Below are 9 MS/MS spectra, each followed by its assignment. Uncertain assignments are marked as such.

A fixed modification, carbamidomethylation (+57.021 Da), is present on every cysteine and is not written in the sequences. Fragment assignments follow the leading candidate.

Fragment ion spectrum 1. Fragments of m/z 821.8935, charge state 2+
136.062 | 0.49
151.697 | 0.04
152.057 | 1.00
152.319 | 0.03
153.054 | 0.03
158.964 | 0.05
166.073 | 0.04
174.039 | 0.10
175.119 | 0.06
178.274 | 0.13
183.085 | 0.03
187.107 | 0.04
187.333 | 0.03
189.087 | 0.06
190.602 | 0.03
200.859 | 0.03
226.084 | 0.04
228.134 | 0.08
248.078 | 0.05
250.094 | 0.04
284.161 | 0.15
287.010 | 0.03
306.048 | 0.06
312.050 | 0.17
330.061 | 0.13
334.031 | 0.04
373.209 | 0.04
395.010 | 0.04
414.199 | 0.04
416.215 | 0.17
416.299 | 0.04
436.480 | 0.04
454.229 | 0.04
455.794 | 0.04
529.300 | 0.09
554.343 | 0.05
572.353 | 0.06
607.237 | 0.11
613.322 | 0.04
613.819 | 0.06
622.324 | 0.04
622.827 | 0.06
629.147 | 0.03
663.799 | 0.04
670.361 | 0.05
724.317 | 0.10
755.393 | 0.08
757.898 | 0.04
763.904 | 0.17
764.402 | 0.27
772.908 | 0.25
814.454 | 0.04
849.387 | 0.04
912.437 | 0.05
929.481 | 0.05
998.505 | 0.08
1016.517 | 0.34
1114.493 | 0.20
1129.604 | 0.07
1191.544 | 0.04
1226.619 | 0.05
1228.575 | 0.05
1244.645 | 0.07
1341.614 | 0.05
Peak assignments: y1 +R = 175.119; y3 +LK = 416.299; y7 = 912.437; y9 +SD = 1114.493; y11 +NI = 1341.614; b2 +TS = 189.087; b4 +IN = 416.215; b5 +I = 529.300; y5-H3PO4 = 572.353; y7-H3PO4 = 814.454; y8-H3PO4 = 929.481; y9-H3PO4 = 1016.517; y10-H3PO4 = 1129.604; y11-H3PO4(2+) = 622.324; b3-H2O = 284.161; prec-H3PO4(2+) = 772.908
Best hit: TSINISDNQSS[Phospho]LKR
Conf.: 0.60
Alternatives: TSINISDNQS[Phospho]SLKR 0.35

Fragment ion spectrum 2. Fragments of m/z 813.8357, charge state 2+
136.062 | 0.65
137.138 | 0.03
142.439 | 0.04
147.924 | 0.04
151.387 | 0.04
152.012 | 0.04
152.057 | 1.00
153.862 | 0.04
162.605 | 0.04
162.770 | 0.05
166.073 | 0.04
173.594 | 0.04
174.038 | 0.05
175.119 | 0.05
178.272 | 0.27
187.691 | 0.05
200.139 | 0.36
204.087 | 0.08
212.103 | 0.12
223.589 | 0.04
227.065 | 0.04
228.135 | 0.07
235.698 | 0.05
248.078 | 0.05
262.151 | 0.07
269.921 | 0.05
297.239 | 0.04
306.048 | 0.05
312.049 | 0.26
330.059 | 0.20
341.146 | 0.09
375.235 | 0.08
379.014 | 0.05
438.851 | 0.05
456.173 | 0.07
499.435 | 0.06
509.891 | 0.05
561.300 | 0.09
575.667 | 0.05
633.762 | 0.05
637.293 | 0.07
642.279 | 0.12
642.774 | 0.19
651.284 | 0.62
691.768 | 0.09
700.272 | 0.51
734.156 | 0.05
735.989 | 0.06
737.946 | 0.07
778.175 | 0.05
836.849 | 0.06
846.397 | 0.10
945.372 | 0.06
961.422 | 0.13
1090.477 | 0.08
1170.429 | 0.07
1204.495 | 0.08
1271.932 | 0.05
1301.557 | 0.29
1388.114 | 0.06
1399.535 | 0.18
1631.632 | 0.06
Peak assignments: y1 +R = 175.119; y2 +S = 262.151; y3 +L = 375.235; y5 +AD = 561.300; y12 = 1399.535; y12(2+) = 700.272; b2 +NL = 228.135; y8-H3PO4 = 846.397; y9-H3PO4 = 961.422; y10-H2O = 1170.429; y12-H3PO4 = 1301.557; y12-H3PO4(2+) = 651.284; a2 = 200.139; internal-PNE = 341.146; internal-PNED = 456.173
Best hit: NLPNEDS[Phospho]TDADLSR
Conf.: 0.80
Alternatives: NLPNEDST[Phospho]DADLSR 0.15

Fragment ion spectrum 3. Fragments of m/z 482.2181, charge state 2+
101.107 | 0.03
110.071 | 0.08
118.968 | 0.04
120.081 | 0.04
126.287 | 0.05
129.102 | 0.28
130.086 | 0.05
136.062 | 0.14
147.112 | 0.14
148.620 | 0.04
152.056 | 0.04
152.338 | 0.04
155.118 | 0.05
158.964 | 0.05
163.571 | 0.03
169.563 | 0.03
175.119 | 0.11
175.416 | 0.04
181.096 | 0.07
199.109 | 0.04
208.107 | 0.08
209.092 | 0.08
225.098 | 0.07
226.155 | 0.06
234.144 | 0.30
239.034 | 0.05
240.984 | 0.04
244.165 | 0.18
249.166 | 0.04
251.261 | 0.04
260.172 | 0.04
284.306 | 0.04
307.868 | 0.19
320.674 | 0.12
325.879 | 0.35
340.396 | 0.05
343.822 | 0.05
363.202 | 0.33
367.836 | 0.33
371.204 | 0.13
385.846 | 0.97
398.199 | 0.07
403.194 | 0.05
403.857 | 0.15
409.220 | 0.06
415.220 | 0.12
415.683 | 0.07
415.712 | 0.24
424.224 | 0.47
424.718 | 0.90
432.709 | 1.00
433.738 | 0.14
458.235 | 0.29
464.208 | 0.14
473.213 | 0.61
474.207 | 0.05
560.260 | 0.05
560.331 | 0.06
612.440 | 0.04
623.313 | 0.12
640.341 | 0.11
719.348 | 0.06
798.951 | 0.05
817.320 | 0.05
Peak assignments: y1 +K = 147.112; y2 +S = 234.144; y3 +H = 371.204; y4 +S = 458.235; b7 = 817.320; y1-H2O = 129.102; y1-NH3 = 130.086; y6-H3PO4 = 640.341; y6-H3PO4(2+) = 320.674; b2-H2O = 208.107; b2-NH3 = 209.092; b7-H3PO4 = 719.348; prec-H2O(2+) = 473.213; immonium K = 101.107; immonium H = 110.071
Best hit: QPS[Phospho]LSHSK
Conf.: 0.98
Matched intensity: 25%
Bonds covered: 4 of 7
Residues the ladder does not order: Q1-L4

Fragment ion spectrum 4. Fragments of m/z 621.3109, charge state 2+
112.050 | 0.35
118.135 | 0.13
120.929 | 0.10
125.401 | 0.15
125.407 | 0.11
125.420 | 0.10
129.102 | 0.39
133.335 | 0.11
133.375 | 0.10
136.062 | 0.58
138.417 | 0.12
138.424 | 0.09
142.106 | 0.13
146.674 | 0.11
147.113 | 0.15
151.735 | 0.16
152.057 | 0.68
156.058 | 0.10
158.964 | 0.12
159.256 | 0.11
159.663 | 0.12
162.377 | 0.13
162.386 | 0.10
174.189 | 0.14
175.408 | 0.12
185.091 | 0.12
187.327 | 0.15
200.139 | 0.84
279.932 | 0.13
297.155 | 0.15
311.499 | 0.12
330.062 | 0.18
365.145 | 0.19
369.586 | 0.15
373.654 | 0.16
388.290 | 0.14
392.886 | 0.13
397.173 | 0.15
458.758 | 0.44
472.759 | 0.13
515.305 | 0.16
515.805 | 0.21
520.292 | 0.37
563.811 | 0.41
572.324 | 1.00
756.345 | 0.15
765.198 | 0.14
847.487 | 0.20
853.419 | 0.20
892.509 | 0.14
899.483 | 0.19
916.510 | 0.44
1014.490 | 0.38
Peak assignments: y1 +K = 147.113; y3 +LK = 388.290; y8 = 847.487; y9 +S[Phospho] = 1014.490; y1-H2O = 129.102; y9-H3PO4 = 916.510; y9-H3PO4(2+) = 458.758; y10-H3PO4(2+) = 515.305; b3-H3PO4 = 297.155; b8-H3PO4 = 756.345; a2 = 200.139; prec-H3PO4(2+) = 572.324; y10-H3PO4(2+)+i = 515.805
Best hit: NIS[Phospho]SGDVTLKK
Conf.: 0.95
Matched intensity: 40%
Bonds covered: 4 of 10
Residues the ladder does not order: N1-I2, S4-T8, L9-K10

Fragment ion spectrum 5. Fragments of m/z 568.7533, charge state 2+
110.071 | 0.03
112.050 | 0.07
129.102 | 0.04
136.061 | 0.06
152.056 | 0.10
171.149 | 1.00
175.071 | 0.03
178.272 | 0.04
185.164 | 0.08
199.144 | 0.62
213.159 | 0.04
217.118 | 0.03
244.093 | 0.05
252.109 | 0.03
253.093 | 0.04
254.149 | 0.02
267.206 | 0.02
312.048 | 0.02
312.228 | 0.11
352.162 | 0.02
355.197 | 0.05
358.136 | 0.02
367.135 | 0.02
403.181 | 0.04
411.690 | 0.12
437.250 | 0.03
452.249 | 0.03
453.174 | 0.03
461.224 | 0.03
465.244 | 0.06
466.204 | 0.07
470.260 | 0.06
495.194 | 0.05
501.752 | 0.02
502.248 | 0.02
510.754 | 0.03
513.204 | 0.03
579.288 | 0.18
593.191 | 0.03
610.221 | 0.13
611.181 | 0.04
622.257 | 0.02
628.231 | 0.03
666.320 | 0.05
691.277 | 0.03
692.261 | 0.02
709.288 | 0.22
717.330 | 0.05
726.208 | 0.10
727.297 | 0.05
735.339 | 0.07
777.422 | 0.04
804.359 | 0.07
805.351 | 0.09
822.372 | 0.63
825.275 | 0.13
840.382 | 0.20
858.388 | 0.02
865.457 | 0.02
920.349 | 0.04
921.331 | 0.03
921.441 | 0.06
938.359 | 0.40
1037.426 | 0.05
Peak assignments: y5 = 611.181; y6 +D = 726.208; y7 +V = 825.275; y8 +L = 938.359; y9 +V = 1037.426; b2 +VV = 199.144; b3 +L = 312.228; b7 = 777.422; y2-H3PO4 = 175.071; y5-H3PO4 = 513.204; y6-H3PO4 = 628.231; y7-H3PO4 = 727.297; y8-H3PO4 = 840.382; y8-H2O = 920.349; y8-NH3 = 921.331; a2 = 171.149; internal-VL-CO = 185.164; internal-VL = 213.159; internal-HN = 252.109; internal-DH = 253.093; internal-VDH = 352.162; internal-DHN = 367.135; internal-LVDH = 465.244; internal-VDHN = 466.204; immonium H = 110.071
Best hit: VVLVDHNSS[Phospho]S
Conf.: 0.45
Alternatives: VVLVDHNS[Phospho]SS 0.35; VVLVDHNSSS[Phospho] 0.20

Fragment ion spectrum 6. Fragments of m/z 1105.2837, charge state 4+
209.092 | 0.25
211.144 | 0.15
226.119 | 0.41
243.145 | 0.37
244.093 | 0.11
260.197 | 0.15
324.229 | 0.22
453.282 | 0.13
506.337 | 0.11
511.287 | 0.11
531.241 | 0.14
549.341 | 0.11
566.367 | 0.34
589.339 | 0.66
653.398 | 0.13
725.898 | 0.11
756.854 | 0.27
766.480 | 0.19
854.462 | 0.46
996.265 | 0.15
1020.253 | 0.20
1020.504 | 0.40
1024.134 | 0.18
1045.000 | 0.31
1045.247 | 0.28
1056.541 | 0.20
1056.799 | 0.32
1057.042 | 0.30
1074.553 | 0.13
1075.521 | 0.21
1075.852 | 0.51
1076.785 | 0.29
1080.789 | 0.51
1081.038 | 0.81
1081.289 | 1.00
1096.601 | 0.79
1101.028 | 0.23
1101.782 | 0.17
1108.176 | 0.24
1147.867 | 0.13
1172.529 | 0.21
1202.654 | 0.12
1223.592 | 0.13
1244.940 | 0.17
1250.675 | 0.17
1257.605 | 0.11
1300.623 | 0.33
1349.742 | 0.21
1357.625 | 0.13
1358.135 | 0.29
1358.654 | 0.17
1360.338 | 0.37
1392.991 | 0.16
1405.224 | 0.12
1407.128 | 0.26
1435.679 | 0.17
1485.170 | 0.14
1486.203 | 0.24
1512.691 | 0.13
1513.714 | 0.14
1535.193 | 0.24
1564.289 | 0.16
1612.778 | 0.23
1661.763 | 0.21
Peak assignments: nothing assigned
Best hit: unknown

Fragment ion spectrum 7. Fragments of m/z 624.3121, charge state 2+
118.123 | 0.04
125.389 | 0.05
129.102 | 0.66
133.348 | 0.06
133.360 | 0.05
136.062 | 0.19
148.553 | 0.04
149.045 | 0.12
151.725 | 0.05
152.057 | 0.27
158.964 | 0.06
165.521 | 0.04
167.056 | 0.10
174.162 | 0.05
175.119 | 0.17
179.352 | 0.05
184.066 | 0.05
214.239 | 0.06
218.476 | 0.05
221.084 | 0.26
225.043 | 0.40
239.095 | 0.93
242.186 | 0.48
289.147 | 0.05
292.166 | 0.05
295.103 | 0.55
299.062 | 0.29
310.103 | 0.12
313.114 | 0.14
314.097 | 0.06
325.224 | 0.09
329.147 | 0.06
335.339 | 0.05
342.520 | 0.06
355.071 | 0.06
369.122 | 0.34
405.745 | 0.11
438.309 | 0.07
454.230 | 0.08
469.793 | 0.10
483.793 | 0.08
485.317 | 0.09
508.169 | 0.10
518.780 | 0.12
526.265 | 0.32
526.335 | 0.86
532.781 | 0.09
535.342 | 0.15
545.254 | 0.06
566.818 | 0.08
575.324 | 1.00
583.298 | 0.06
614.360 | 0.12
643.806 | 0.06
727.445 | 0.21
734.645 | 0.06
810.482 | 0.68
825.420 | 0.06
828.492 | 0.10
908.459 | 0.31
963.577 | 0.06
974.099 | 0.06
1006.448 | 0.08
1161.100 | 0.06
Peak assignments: y1 +R = 175.119; y4 +S[Phospho]LK = 583.298; y6 +LE = 825.420; y7 +T[Phospho] = 1006.448; b2 +LK = 242.186; y4-H3PO4 = 485.317; y5-H3PO4 = 614.360; y6-H3PO4 = 727.445; y7-H3PO4 = 908.459; y8-H3PO4(2+) = 518.780; b3-H3PO4 = 325.224; b4-H3PO4 = 438.309; prec-H3PO4(2+) = 575.324
Best hit: LKT[Phospho]LES[Phospho]LKR
Conf.: 0.99
Matched intensity: 25%
Bonds covered: 4 of 8
Residues the ladder does not order: L1-K2, L4-E5, S6-K8

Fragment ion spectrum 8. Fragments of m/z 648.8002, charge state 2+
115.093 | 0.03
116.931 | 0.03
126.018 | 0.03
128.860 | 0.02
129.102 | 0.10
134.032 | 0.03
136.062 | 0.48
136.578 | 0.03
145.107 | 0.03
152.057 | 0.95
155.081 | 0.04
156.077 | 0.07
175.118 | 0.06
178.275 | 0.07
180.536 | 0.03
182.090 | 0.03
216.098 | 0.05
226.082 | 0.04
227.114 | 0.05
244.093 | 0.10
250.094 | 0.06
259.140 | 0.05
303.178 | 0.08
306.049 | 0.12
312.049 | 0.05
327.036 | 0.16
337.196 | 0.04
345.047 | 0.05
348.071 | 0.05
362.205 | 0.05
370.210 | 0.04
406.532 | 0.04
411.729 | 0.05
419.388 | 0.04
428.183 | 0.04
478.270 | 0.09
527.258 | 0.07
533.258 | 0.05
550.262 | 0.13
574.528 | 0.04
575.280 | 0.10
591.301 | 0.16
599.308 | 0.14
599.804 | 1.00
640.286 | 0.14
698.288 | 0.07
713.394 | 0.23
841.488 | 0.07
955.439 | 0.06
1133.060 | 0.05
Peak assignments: y1 +R = 175.118; y2 +Q = 303.178; y5 +S[Phospho]VE = 698.288; y8(2+) +NKI = 527.258; b2 +NE = 244.093; y6-H3PO4 = 713.394; y7-H3PO4 = 841.488; y8-H3PO4(2+) = 478.270; b2-H2O = 226.082; a2 = 216.098; prec-NH3(2+) = 640.286
Best hit: NENKIS[Phospho]VEQR
Conf.: 0.99
Matched intensity: 18%
Bonds covered: 4 of 9
Residues the ladder does not order: N1-E2, N3-I5, S6-E8

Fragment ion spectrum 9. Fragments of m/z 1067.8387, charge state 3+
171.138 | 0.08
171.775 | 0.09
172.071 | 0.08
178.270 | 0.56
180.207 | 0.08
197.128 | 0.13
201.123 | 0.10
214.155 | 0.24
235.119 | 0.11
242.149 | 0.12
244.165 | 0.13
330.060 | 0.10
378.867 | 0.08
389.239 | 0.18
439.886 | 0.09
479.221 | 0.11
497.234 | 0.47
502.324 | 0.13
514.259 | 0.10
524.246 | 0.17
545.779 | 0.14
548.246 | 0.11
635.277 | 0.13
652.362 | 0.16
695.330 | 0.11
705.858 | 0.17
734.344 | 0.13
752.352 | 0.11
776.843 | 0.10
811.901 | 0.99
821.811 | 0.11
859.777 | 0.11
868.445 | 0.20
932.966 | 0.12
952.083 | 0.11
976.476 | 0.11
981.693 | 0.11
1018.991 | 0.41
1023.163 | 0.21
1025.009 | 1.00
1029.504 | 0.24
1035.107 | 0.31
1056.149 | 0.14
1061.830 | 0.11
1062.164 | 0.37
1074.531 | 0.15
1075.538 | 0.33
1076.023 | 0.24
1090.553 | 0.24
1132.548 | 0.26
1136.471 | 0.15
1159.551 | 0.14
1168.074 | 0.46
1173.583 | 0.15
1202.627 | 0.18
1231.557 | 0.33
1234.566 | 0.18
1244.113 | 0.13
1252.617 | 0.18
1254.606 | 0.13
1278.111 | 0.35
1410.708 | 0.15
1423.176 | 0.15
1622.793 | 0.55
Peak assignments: y3 +IEK = 389.239; y4 +I = 502.324; y9 = 1074.531; y10 +K = 1202.627; y12 +AH = 1410.708; y12(2+) = 705.858; y14 +PD = 1622.793; y14(2+) = 811.901; y15(2+) +I = 868.445; y16(2+) +E = 932.966; y17(2+) +S = 976.476; y18(2+) +P = 1025.009; y19(2+) +T = 1075.538; y20(2+) +N = 1132.548; y21(2+) +A = 1168.074; b2 +QL = 242.149; b5 +GNT = 514.259; y21-NH3(2+) = 1159.551; y23-NH3(2+) = 1252.617; b5-NH3 = 497.234; b11-NH3 = 1136.471; a2 = 214.155; prec-H2O(3+) = 1061.830; prec-NH3(3+) = 1062.164; internal-GN = 172.071; y19(2+)+i = 1076.023
Best hit: QLGNTS[Phospho]SVANTPSEIPDAHKAEQEDIIEK
Conf.: 0.60
Alternatives: QLGNTSS[Phospho]VANTPSEIPDAHKAEQEDIIEK 0.35

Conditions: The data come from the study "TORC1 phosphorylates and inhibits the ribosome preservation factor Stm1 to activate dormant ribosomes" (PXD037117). Organisms in this study: Saccharomyces cerevisiae and Homo sapiens. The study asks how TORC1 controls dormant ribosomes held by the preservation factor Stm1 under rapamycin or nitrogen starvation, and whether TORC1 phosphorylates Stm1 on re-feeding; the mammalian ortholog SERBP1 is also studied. MS/MS acquired on Orbitrap Fusion Lumos.